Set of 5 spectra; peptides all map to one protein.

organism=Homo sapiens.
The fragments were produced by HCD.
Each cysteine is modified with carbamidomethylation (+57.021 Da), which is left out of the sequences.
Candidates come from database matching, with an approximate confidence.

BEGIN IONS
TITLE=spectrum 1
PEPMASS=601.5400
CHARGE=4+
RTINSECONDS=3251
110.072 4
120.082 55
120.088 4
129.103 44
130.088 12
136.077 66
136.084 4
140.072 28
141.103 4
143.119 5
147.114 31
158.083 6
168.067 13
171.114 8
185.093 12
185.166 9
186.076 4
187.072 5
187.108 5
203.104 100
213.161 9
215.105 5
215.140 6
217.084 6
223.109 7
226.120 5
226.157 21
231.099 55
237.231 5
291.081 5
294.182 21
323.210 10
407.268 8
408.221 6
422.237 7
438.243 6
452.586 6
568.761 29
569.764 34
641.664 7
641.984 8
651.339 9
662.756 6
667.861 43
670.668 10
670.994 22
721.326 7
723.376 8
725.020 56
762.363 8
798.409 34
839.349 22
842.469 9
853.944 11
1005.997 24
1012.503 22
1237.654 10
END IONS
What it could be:
1. TEYSTDKDEPPKDVFDELFK (99%)
Fragment annotation: 147.114 (y1) | 294.182 (y2) | 407.268 (y3) | 651.339 (y5) | 798.409 (y6) | 1012.503 (y8) | 1237.654 (y10) | 667.861 (y11^2+) | 853.944 (y14^2+) | 670.668 (y17^3+) | 725.020 (y18^3+) | 231.099 (b2) | 129.103 (y1-H2O) | 130.088 (y1-NH3) | 723.376 (y12-H2O^2+) | 203.104 (a2) | 187.108 (DV-CO internal) | 215.105 (DV internal) | 217.084 (TD internal) | 226.157 (PK internal) | 323.210 (PPK internal) | 120.082 (imm F) | 136.077 (imm Y)

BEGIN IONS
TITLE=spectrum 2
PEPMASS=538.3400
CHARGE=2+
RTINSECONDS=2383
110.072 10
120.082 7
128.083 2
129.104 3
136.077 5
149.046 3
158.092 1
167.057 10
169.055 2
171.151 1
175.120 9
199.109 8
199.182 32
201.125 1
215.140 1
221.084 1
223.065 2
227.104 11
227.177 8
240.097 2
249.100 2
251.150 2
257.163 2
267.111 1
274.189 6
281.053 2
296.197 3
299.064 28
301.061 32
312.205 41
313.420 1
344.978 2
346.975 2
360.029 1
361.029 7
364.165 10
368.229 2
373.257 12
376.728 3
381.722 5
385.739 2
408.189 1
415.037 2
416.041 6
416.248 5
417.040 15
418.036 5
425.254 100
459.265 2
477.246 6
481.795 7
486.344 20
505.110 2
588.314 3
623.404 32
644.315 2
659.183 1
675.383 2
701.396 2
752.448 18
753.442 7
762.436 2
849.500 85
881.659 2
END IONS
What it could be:
1. LLPEHIVVR (99%)
Fragment annotation: 175.120 (y1) | 274.189 (y2) | 373.257 (y3) | 486.344 (y4) | 623.404 (y5) | 312.205 (y5^2+) | 752.448 (y6) | 376.728 (y6^2+) | 849.500 (y7) | 425.254 (y7^2+) | 481.795 (y8^2+) | 227.177 (b2) | 158.092 (y1-NH3) | 257.163 (y2-NH3) | 416.248 (y7-H2O^2+) | 199.182 (a2) | 199.109 (PE-CO internal) | 227.104 (PE internal) | 249.100 (EH-H2O internal) | 267.111 (EH internal) | 364.165 (PEH internal) | 477.246 (LPEH internal) | 675.383 (PEHIVV internal) | 110.072 (imm H)

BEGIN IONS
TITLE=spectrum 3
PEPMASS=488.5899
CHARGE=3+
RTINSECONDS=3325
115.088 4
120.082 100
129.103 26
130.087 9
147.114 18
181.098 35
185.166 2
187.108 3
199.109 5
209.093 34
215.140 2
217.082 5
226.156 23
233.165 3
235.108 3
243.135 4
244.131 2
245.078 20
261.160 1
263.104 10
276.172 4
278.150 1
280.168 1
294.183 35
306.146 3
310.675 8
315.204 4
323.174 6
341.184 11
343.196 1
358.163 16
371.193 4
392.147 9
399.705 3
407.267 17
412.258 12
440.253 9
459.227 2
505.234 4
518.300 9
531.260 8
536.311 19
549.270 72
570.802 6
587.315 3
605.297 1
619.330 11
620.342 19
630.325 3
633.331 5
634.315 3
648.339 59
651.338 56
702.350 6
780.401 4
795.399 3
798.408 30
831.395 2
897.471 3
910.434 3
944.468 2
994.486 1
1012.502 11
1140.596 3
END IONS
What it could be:
1. EPPKDVFDELFK (99%)
Fragment annotation: 147.114 (y1) | 294.183 (y2) | 407.267 (y3) | 536.311 (y4) | 651.338 (y5) | 798.408 (y6) | 399.705 (y6^2+) | 897.471 (y7) | 1012.502 (y8) | 1140.596 (y9) | 570.802 (y9^2+) | 619.330 (y10^2+) | 129.103 (y1-H2O) | 130.087 (y1-NH3) | 276.172 (y2-H2O) | 518.300 (y4-H2O) | 633.331 (y5-H2O) | 634.315 (y5-NH3) | 780.401 (y6-H2O) | 994.486 (y8-H2O) | 209.093 (b2-H2O) | 306.146 (b3-H2O) | 549.270 (b5-H2O) | 648.339 (b6-H2O) | 910.434 (b8-H2O) | 199.109 (a2) | 215.140 (EL-CO internal) | 217.082 (DE-CO internal) | 226.156 (PK internal) | 233.165 (LF-CO internal) | 235.108 (FD-CO internal) | 243.135 (EL internal) | 244.131 (KD internal) | 245.078 (DE internal) | 261.160 (LF internal) | 263.104 (FD internal) | 341.184 (PKD internal) | 358.163 (DEL internal) | 392.147 (FDE internal) | 440.253 (PKDV internal) | 505.234 (FDEL internal) | 702.350 (PKDVFD internal) | 120.082 (imm F)

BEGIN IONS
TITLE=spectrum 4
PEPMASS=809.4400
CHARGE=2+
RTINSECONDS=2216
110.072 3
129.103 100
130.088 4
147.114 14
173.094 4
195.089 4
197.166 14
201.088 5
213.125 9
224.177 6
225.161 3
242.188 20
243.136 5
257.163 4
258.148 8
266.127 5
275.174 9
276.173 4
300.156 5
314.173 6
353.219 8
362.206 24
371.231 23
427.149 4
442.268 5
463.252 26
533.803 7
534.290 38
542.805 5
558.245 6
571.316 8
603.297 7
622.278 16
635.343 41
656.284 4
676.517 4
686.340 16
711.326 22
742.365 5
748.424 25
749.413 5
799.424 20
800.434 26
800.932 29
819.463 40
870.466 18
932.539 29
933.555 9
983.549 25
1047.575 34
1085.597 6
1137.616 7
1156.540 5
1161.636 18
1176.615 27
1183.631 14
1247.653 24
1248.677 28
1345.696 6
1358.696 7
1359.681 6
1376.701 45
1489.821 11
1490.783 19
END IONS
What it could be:
1. KLEAEDIALTATSQK (90%)
Fragment annotation: 147.114 (y1) | 275.174 (y2) | 362.206 (y3) | 463.252 (y4) | 534.290 (y5) | 635.343 (y6) | 748.424 (y7) | 819.463 (y8) | 932.539 (y9) | 1047.575 (y10) | 1176.615 (y11) | 1247.653 (y12) | 1376.701 (y13) | 242.188 (b2) | 371.231 (b3) | 442.268 (b4) | 571.316 (b5) | 686.340 (b6) | 799.424 (b7) | 870.466 (b8) | 983.549 (b9) | 542.805 (b10^2+) | 129.103 (y1-H2O) | 130.088 (y1-NH3) | 257.163 (y2-H2O) | 258.148 (y2-NH3) | 1358.696 (y13-H2O) | 1359.681 (y13-NH3) | 224.177 (b2-H2O) | 225.161 (b2-NH3) | 353.219 (b3-H2O) | 533.803 (b10-H2O^2+) | 1137.616 (b11-H2O) | 800.434 (precursor-H2O^2+) | 800.932 (precursor-NH3^2+) | 173.094 (TA internal) | 201.088 (EA internal) | 243.136 (LE internal) | 300.156 (DIA internal) | 314.173 (LEA internal)

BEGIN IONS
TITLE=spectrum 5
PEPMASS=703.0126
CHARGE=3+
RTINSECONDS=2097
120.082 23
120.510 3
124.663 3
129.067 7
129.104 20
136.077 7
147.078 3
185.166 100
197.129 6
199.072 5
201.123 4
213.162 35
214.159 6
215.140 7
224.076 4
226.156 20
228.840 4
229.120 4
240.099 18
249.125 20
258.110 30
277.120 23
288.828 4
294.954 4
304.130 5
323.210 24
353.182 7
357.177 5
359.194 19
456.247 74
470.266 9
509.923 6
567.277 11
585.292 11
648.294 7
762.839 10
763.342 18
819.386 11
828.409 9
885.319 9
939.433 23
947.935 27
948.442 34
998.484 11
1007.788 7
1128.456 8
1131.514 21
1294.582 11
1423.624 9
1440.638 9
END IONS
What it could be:
1. LVEQLTEYSTDKDEPPKD (99%)
Fragment annotation: 359.194 (y3) | 456.247 (y4) | 585.292 (y5) | 828.409 (y7) | 1131.514 (y10) | 1294.582 (y11) | 1423.624 (y12) | 762.839 (y13^2+) | 819.386 (y14^2+) | 947.935 (y16^2+) | 213.162 (b2) | 470.266 (b4) | 567.277 (y5-H2O) | 939.433 (y16-NH3^2+) | 185.166 (a2) | 197.129 (LT-H2O internal) | 201.123 (VE-CO internal) | 215.140 (LT internal) | 226.156 (PK internal) | 229.120 (VE internal) | 240.099 (EQ-H2O internal) | 258.110 (EQ internal) | 323.210 (PPK internal) | 357.177 (VEQ internal) | 136.077 (imm Y) | 763.342 (y13^2+ iso1) | 948.442 (y16^2+ iso1)

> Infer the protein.
Gamma-parvin (PARVG, Q9HBI0).

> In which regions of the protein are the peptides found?
LLPEHIVVR (58-66), KLEAEDIALTATSQK (89-103), LVEQLTEYSTDKDEPPKD (179-196), TEYSTDKDEPPKDVFDELFK (184-203), EPPKDVFDELFK (192-203).

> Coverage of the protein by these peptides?
covered=49; length=331 residues; coverage=15%